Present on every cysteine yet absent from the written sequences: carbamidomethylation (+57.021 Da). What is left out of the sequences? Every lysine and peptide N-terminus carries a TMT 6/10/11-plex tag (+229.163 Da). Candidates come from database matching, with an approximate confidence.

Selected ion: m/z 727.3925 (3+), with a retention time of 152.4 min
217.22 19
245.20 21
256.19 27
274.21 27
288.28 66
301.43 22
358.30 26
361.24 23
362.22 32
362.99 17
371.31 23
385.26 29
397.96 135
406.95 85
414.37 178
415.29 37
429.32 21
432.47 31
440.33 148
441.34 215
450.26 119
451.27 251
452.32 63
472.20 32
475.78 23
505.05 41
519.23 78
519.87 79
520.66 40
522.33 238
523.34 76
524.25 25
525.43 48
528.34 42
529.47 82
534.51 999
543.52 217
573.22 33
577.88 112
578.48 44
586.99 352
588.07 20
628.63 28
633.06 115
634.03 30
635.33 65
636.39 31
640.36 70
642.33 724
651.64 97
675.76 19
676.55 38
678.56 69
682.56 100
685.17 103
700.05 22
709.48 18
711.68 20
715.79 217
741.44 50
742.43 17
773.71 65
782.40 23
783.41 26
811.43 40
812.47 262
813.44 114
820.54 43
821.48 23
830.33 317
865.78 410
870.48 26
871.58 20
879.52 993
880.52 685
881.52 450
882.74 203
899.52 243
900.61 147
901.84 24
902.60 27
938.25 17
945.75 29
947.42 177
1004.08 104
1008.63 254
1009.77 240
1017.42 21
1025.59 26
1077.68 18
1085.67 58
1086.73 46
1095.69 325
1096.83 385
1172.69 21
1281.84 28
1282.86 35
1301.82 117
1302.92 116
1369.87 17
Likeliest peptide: AIPETASWSEPFIAYLR (99%)
Molecular formula: C100[13C]4H155N22[15N]O28 | Monoisotopic mass: 2179.1516 Da | Mass error: +1.8 ppm | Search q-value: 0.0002 | Protein match: NAD-dependent epimerase/dehydratase family protein (PAPYR_2414, A0ABQ8USP5) | Residues: 5571-5587 | Protein's organism: Paratrimastix pyriformis | Precursor neutral mass: 2179.156 Da
Explained peaks: [(534.51, "b8-H2O^2"), (879.52, "y7"), (642.33, "b10-H2O^2"), (880.52, "y7 iso1"), (865.78, "b14^2"), (586.99, "b9^2"), (1095.69, "y9"), (830.33, "b13^2"), (812.47, "b6"), (1008.63, "y8"), (451.27, "y3"), (899.52, "b7"), (522.33, "y4"), (543.52, "b8^2"), (414.37, "b2"), (947.42, "b15^2"), (440.33, "y7^2"), (900.61, "b7 iso1"), (450.26, "b7^2"), (1301.82, "b10"), (1302.92, "b10 iso1"), (813.44, "b6 iso1"), (577.88, "b9-H2O^2"), (685.17, "y11^2"), (651.64, "b10^2"), (406.95, "b6^2"), (523.34, "y4 iso1"), (640.36, "b4"), (288.28, "y2"), (635.33, "y5"), (452.32, "y3 iso1"), (1085.67, "b8"), (741.44, "b5"), (1086.73, "b8 iso1"), (505.05, "y8^2"), (415.29, "b2 iso1"), (636.39, "y5 iso1"), (782.40, "y6"), (700.05, "b11^2"), (1172.69, "b9"), (742.43, "b5 iso1")]

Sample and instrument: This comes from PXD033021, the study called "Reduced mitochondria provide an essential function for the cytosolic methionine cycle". Sample from Paratrimastix pyriformis. Proteins were digested with trypsin. Acquisition: CID on Orbitrap Fusion. Low-resolution MS/MS; allow 0.5 m/z on fragment masses.